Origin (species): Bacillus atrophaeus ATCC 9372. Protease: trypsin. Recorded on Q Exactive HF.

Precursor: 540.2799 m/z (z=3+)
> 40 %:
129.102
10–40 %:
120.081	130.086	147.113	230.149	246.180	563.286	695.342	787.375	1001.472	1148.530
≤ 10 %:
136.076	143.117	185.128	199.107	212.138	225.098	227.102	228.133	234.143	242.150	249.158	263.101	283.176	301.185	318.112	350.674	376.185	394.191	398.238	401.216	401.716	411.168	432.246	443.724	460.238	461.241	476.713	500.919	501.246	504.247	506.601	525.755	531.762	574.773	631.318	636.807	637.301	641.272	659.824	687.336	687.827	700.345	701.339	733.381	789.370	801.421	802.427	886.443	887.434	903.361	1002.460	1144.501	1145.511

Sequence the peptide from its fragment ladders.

The precursor at m/z 540.2799, charge 3+, has a neutral mass of 1617.818 Da.

For the y series, read from the C-terminus and start from water plus a proton (19.018):
y1 147.113: +128.095 = K
y2 246.180: +99.067 = V
y 432.246: +186.066 = tentatively W, or A + D, or E + G, order unknown
y 563.286: +131.040 = M
y 700.345: +137.059 = H
y 787.375: +87.030 = S
y 886.443: +99.068 = V
y 1001.472: +115.029 = D
y 1148.530: +147.058 = F
Last y ion to whole peptide (MH+): 470.30 = a gap (residues unknown)

b ions in order from the N-terminus, measured from a proton (1.007):
b2 230.149: +229.142 = tentatively K + T, order unknown
b3 301.185: +71.036 = A
b 733.381: +432.196 = a gap (residues unknown)

Joining the ladders at b 301.185 and y 1148.530: 170.12 = tentatively A + V, or G + L/I, order unknown

These steps get as far as {229.142}A{170.12}FDVSHM{186.066}VK, leaving the gaps open.

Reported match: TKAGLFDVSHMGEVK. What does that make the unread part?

229.142 Da is TK, whose residues add up to 229.143.
170.12 Da is GL, whose residues add up to 170.106.
186.066 Da is GE, whose residues add up to 186.064.
Its calculated mass is 1617.818 Da, and the precursor gives 1617.818.

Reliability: 99%
Marked peaks:
120.081,imm. F
129.102,y1-H2O+
130.086,y1-NH3+
147.113,y1+
212.138,b2-H2O+
225.098,int. SH
230.149,b2+
242.150,int. AGL
246.180,y2+
263.101,int. FD
283.176,b3-H2O+
301.185,b3+
318.112,int. MGE
350.674,y6++
376.185,int. LFD
394.191,y7++
432.246,y4+
443.724,y8++
501.246,y9++
563.286,y5+
574.773,y10++
631.318,y11++
659.824,y12++
687.336,b13++
695.342,y13++
700.345,y6+
733.381,b7+
787.375,y7+
886.443,y8+
1001.472,y9+
1148.530,y10+